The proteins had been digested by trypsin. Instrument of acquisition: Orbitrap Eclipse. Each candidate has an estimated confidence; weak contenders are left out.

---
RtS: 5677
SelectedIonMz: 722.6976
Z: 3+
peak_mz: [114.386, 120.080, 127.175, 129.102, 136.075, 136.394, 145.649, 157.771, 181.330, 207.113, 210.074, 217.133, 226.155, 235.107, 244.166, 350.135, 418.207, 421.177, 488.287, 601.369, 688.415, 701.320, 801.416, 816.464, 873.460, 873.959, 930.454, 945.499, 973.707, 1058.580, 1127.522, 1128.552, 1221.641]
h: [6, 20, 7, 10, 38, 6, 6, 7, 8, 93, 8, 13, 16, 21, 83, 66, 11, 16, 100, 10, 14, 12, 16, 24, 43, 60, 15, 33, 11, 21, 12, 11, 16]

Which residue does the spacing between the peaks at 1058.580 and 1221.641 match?
The step is 163.061; tyrosine (Y) has residue mass 163.063 and matches it.

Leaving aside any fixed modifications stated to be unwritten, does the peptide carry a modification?
Modifications to report: none.

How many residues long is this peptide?
20 residues long.

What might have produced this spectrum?
1) SFDAPPGTTAYIEQSIPFPK - firm

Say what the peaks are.
y4 at 488.287 | a2 at 207.113 | y2 at 244.166 | b3 at 350.135 | y16^2 M+1 at 873.959 | y16^2 at 873.460 | immonium Y at 136.075 | y8 at 945.499 | y7 at 816.464 | b2 at 235.107 | y9 at 1058.580 | immonium F at 120.080 | y2-H2O at 226.155 | b4 at 421.177 | y10 at 1221.641 | y6 at 688.415 | y1-H2O at 129.102 | y5 at 601.369

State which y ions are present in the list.
y2, y4, y5, y6, y7, y8, y9, y10 and y16.

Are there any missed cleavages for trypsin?
No.